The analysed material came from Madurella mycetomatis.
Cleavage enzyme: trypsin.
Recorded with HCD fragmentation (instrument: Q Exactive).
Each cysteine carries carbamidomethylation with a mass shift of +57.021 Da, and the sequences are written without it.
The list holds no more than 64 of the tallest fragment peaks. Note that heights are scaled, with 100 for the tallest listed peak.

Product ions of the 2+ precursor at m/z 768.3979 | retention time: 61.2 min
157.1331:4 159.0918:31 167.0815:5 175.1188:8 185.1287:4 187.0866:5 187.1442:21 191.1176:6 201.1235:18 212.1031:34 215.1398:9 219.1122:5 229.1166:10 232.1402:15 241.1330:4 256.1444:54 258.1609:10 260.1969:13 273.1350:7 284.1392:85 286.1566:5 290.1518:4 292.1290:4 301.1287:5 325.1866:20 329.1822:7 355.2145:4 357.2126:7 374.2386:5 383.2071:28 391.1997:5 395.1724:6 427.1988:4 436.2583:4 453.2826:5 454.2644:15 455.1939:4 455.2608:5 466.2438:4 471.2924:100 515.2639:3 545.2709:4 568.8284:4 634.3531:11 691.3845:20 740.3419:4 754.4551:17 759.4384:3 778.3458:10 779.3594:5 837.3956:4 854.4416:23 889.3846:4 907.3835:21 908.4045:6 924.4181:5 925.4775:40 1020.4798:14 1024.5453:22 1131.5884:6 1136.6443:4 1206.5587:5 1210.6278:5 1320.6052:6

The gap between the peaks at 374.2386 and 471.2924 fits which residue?
The difference is 97.0538, which corresponds to proline (P), residue mass 97.0528.

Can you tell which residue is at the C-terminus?
Lysine [K].

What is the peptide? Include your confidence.
1) VEPWVAYGYPNLK (99%)

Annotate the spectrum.
- y(4), 471.2924
- y(8), 925.4775
- W immonium, 159.0918
- internal PWV, 383.2071
- y(7), 854.4416
- y(9), 1024.5453
- y(6), 691.3845
- internal PNL, 325.1866
- a(2), 201.1235
- y(4)-17, 454.2644
- y(2), 260.1969
- y(5), 634.3531
- b(2), 229.1166
- y(3)-17, 357.2126
- y(4)-18, 453.2826
- y(10), 1210.6278
- y(3), 374.2386
- internal VAYG, 391.1997
- internal AYG, 292.1290
- internal AYGY, 455.1939

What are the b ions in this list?
b2.

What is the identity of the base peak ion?
m/z 471.2924 corresponds to y(4), i.e. the last 4 residues (PNLK), charge 1+.

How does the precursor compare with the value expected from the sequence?
Calc. m/z 768.3983, error -0.5 ppm.